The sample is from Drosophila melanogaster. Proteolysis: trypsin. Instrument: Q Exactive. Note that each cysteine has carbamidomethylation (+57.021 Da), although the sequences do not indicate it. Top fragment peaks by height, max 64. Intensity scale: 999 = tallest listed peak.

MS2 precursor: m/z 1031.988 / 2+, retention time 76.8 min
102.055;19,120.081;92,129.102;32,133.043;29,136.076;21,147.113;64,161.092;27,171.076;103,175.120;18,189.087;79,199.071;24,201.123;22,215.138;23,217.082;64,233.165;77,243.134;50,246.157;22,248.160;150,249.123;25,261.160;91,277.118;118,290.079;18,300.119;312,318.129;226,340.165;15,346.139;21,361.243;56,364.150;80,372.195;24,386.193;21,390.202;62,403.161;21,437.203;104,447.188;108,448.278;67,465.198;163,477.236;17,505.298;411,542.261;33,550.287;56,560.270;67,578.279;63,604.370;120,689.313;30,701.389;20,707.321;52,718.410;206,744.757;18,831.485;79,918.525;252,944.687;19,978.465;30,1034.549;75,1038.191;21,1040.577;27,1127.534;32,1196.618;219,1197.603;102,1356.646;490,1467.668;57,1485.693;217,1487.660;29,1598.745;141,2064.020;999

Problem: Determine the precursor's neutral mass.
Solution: Evaluating 2 × (m/z − 1.00728) gives 2061.961 Da.

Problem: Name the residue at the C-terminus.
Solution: Lysine, symbol K.

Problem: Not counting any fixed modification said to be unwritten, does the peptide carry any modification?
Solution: No, there is none to report.

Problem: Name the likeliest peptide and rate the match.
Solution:
1. TSEFLECYDSLNVGSITK 0.99

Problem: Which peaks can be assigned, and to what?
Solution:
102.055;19 [imm(E)],120.081;92 [imm(F)],129.102;32 [y1-H2O],133.043;29 [imm(C(cam))],136.076;21 [imm(Y)],147.113;64 [y1],161.092;27 [a2],171.076;103 [b2-H2O],175.120;18 [n/a],189.087;79 [b2],199.071;24 [internal SE-H2O],201.123;22 [internal SL],215.138;23 [internal IT],217.082;64 [internal SE],233.165;77 [internal FL-CO],243.134;50 [internal LE],246.157;22 [n/a],248.160;150 [y2],249.123;25 [internal EF-CO],261.160;91 [internal FL],277.118;118 [internal EF],290.079;18 [internal EC],300.119;312 [b3-H2O],318.129;226 [b3],340.165;15 [n/a],346.139;21 [internal SEF-H2O],361.243;56 [y3],364.150;80 [internal SEF],372.195;24 [internal EFL-H2O],386.193;21 [n/a],390.202;62 [internal EFL],403.161;21 [internal LEC],437.203;104 [a4],447.188;108 [b4-H2O],448.278;67 [y4],465.198;163 [b4],477.236;17 [internal SEFL],505.298;411 [y5],542.261;33 [n/a],550.287;56 [a5],560.270;67 [b5-H2O],578.279;63 [b5],604.370;120 [y6],689.313;30 [b6-H2O],701.389;20 [y7-NH3],707.321;52 [b6],718.410;206 [y7],744.757;18 [n/a],831.485;79 [y8],918.525;252 [y9],944.687;19 [n/a],978.465;30 [n/a],1034.549;75 [n/a],1038.191;21 [n/a],1040.577;27 [n/a],1127.534;32 [n/a],1196.618;219 [y11],1197.603;102 [n/a],1356.646;490 [y12],1467.668;57 [y13-H2O],1485.693;217 [y13],1487.660;29 [n/a],1598.745;141 [n/a],2064.020;999 [n/a]